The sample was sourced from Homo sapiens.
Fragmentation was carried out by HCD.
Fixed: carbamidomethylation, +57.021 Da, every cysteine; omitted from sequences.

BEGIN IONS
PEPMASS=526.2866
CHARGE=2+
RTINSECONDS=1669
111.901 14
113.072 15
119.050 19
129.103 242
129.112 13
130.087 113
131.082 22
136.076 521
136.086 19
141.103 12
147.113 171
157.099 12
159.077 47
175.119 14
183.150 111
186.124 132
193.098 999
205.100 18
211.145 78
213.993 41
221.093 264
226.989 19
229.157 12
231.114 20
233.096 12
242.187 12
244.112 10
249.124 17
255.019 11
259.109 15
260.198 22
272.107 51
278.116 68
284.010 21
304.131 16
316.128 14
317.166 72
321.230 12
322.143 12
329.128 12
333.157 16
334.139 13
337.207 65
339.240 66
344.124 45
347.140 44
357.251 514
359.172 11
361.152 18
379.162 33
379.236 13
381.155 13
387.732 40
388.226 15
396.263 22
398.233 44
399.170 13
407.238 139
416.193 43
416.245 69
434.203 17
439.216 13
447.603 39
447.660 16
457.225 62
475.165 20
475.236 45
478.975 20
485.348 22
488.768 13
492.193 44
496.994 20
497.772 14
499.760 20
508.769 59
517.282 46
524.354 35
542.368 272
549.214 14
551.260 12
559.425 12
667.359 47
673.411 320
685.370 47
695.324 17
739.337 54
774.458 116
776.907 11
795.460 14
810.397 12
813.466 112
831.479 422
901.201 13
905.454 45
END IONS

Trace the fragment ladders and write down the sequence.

With m/z 526.2866 and charge 2+, the precursor has a neutral mass of 1050.559 Da.

y ladder, starting at 19.018 for water plus a proton, read from the C-terminus:
y1 147.113: +128.095 = K
y2 260.198: +113.085 = L/I
y3 357.251: +97.053 = P
y4 485.348: +128.097 = K
y5 542.368: +57.020 = G
y6 673.411: +131.043 = M
y7 774.458: +101.047 = T
y8 831.479: +57.021 = G
Taking the last y ion from MH+ leaves 220.09 = a gap (could be G + Y, in either order)

b series, reading in from the N-terminus, initial value a proton (1.007):
b2 221.093: +220.086 = a gap (could be G + Y, in either order)
b3 278.116: +57.023 = G
b4 379.162: +101.046 = T
b? 695.324: +316.162 = a stretch that the mass alone does not identify
b? 905.454: +210.130 = a gap (could be L/I + P, in either order)
Step from the final b ion to the whole peptide (MH+ - H2O): 128.10 = K

Partial sequence: {220.086}GTMGKPLK. L is written for L/I.

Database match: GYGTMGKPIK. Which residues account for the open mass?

GY accounts for the 220.086 gap (calc. 220.085).
The peptide's calculated mass is 1050.553 Da.

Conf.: 99%
Marked peaks:
129.103  y1-H2O
130.087  y1-NH3
131.082  int GT-CO
136.076  imm Y
147.113  y1
159.077  int GT
183.150  int PI-CO
186.124  int GK
193.098  a2
205.100  int TM-CO
211.145  int PI
221.093  b2
233.096  int TM
242.187  y2-H2O
260.198  y2
278.116  b3
304.131  int YGT-H2O
317.166  int MGK
322.143  int YGT
337.207  y6++
339.240  y3-H2O
347.140  int GTMG
357.251  y3
361.152  b4-H2O
379.162  b4
387.732  y7++
396.263  int GKPI
407.238  y8-H2O++
416.245  y8++
485.348  y4
488.768  y9-H2O++
492.193  b5-H2O
497.772  y9++
517.282  parent-H2O++
542.368  y5
549.214  b6-H2O
673.411  y6
695.324  b7
774.458  y7
813.466  y8-H2O
831.479  y8
905.454  b9